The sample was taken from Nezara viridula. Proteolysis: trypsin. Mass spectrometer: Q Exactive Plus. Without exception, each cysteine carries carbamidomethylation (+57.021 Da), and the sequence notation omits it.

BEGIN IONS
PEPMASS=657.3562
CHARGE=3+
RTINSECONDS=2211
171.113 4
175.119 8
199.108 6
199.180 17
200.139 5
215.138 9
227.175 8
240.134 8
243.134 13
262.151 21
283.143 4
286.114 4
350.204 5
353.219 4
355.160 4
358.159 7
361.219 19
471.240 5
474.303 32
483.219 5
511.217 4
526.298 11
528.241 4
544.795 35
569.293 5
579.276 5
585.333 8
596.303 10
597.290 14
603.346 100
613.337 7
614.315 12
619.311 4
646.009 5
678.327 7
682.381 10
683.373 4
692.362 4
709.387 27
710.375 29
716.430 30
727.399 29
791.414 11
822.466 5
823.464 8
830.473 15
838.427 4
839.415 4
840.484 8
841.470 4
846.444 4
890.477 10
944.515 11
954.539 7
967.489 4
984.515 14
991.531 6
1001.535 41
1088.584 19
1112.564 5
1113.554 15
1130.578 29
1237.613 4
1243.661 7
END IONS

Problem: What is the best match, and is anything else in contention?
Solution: QKDELIIEGNNIELVSR
Posterior probability: 99%

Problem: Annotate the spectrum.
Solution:
m/z 603.346: y5
m/z 1001.535: y9
m/z 474.303: y4
m/z 716.430: y6
m/z 710.375: b6-NH3
m/z 727.399: b6
m/z 1130.578: y10
m/z 709.387: b6-H2O
m/z 262.151: y2
m/z 361.219: y3
m/z 199.180: internal LI-CO
m/z 830.473: y7
m/z 1113.554: y10-NH3
m/z 597.290: b5-NH3
m/z 984.515: y9-NH3
m/z 243.134: internal EL
m/z 614.315: b5
m/z 944.515: y8
m/z 596.303: b5-H2O
m/z 215.138: internal EL-CO
m/z 240.134: b2-NH3
m/z 175.119: y1
m/z 840.484: b7
m/z 585.333: y5-H2O
m/z 227.175: internal LI
m/z 358.159: internal DEL
m/z 1243.661: y11
m/z 350.204: y6-NH3 2+
m/z 822.466: b7-H2O
m/z 1112.564: y10-H2O
m/z 483.219: b4-H2O
m/z 619.311: b11-NH3 2+
m/z 1237.613: b11-NH3
m/z 846.444: b15-NH3 2+
m/z 355.160: b3-NH3
m/z 286.114: internal GNN